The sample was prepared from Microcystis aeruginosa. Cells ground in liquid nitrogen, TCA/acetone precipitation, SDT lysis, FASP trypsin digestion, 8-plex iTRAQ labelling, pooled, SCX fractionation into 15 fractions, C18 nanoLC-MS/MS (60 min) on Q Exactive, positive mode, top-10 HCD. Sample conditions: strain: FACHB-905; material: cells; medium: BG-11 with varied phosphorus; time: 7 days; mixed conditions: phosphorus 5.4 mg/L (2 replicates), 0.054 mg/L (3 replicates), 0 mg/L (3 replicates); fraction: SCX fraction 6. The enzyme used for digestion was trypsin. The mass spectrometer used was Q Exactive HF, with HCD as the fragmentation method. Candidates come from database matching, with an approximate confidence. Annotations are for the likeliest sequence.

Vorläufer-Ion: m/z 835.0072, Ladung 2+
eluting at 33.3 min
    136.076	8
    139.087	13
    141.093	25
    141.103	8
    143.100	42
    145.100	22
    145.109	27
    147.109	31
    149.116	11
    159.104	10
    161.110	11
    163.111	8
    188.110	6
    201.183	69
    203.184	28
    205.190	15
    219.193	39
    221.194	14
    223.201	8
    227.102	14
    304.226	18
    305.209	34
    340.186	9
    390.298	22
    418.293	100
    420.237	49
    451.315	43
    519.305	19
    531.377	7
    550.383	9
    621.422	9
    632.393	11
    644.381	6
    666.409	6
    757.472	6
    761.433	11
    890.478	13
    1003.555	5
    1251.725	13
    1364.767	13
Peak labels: 451.315 is y1, 550.383 is y2, 621.422 is y3, 1251.725 is y8, 418.293 is b1, 644.381 is b3, 757.472 is b4, 390.298 is a1, 340.186 is internal PEI, 136.076 is Imm-Y, 305.209 is whole tag
Peptide: (+304.21)-LPEIYQAVK(+304.21) (0.99)
Modified residues: an iTRAQ 8-plex tag on the N-terminus and an iTRAQ 8-plex tag on K9
Precursor error: -4.4 ppm
Backbone bonds with an ion: 6 of 8
Protein match: UDP-3-O-acylglucosamine N-acyltransferase (lpxD, B0JUA2)
Taxon: Microcystis aeruginosa
Measured neutral mass: 1668.000 Da